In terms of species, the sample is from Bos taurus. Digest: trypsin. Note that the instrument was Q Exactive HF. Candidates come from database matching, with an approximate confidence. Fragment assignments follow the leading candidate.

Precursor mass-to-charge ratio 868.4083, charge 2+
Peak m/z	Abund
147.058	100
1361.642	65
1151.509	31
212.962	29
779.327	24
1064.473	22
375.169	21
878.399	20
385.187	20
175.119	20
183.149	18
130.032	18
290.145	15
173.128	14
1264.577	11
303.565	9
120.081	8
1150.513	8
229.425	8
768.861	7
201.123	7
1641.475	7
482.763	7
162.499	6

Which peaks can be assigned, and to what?
* 173.128 = a2
* 175.119 = y1
* 201.123 = b2
* 290.145 = y2
* 375.169 = b3
* 385.187 = LC[+71.0371]P internal
* 779.327 = y6
* 878.399 = y7
* 1064.473 = y8
* 1151.509 = y9
* 1264.577 = y10
* 1361.642 = y11

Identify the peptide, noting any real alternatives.
- SLC[+71.0371]PISWVSTWDDR (prob. 0.99)

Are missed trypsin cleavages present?
None present.

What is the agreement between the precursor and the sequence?
The error is -0.9 ppm, given a calculated m/z of 868.4091.

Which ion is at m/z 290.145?
The peak at m/z 290.145 belongs to y2, i.e. the last 2 residues (DR), charge 1+.

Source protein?
Cytochrome c oxidase subunit 6B1 (COX6B1, P00429), residues 63 to 76.